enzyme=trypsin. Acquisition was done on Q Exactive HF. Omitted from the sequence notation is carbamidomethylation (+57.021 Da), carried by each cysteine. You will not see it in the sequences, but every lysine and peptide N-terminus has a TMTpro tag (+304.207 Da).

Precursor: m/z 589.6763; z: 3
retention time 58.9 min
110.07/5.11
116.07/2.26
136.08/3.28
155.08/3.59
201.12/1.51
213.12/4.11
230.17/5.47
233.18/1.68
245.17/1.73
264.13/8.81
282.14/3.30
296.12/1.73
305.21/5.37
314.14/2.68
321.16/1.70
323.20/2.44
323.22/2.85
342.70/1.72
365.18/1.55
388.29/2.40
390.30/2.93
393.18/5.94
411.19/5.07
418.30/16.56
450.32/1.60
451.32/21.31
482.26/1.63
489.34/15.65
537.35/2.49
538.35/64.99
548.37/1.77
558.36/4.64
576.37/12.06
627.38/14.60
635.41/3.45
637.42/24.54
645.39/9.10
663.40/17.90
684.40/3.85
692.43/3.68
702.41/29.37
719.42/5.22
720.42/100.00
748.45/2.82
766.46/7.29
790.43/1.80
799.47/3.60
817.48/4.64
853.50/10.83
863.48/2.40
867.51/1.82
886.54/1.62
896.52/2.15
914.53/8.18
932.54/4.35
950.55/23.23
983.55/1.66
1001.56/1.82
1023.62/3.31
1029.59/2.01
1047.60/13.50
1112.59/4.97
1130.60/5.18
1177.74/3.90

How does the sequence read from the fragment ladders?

The precursor is at m/z 589.6763, its charge is 3+, and its neutral mass is 1766.007 Da.

y ladder as read from the C-terminus, with water plus a proton (19.018) as the base:
y1 451.32: +432.30 = K(+304.21)
y2 538.35: +87.03 = S
y3 637.42: +99.07 = V
y4 766.46: +129.04 = E
y5 853.50: +87.04 = S
y6 950.55: +97.05 = P
y7 1047.60: +97.05 = P
Intact peptide (MH+) less the final y ion: 719.41 = a stretch of undetermined residues

b ions read from the N-terminal end; the starting point is a proton (1.007):
b1 418.30: +417.29 = L/I with the terminal +304.21
b2 489.34: +71.04 = A
b3 576.37: +87.03 = S
b4 663.40: +87.03 = S
b5 720.42: +57.02 = G
b6 817.48: +97.06 = P
b7 914.53: +97.05 = P
b8 1001.56: +87.03 = S
b9 1130.60: +129.04 = E
Last b ion to MH+ minus water: 618.40 = a stretch of undetermined residues

Peptide: LASSGPPSEVSK | calculated mass: 1766.007 Da. Telling L from I takes more than these masses.

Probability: 0.99
Annotation:
720.42,b5
538.35,y2
702.41,b5-H2O
637.42,y3
950.55,y6
451.32,y1
663.40,b4
418.30,b1
489.34,b2
1047.60,y7
576.37,b3
853.50,y5
645.39,b4-H2O
264.13,int PPS-H2O
914.53,b7
766.46,y4
305.21,cleaved tag
1130.60,b9
411.19,int PPSE
1112.59,b9-H2O
817.48,b6
558.36,b3-H2O
932.54,y6-H2O
692.43,a5
799.47,b6-H2O
155.08,int GP
635.41,a4
282.14,int PPS
390.30,a1
748.45,y4-H2O
314.14,int PSE
896.52,b7-H2O
1029.59,y7-H2O
1001.56,b8
548.37,a3
296.12,int PSE-H2O
983.55,b8-H2O
886.54,a7